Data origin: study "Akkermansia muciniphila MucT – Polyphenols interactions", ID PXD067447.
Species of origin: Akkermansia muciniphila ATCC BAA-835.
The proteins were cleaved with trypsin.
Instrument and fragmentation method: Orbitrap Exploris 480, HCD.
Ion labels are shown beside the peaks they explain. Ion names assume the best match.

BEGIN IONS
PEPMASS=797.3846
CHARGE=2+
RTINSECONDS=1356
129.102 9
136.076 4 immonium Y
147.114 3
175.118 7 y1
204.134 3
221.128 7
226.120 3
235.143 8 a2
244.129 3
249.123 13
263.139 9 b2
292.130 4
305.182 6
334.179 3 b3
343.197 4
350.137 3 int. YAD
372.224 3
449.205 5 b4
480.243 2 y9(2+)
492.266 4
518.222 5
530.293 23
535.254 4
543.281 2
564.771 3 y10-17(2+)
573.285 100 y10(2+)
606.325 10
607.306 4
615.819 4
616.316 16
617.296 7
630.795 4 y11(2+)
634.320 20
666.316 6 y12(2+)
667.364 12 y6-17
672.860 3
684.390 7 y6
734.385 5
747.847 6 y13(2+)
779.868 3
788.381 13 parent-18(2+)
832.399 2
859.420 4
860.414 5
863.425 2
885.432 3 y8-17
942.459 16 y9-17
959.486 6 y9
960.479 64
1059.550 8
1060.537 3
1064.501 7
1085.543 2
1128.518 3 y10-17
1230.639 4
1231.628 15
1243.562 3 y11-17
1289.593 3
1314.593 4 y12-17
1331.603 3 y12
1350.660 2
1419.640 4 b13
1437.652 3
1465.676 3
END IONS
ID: VYADWGSMPANARR
Probability: 99%
Formula: C69H104N22O20S
Calculated mass: 1592.7518 Da
Bonds covered: 7 of 13
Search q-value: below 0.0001
Order taken from the database: G6-M8, P9-R13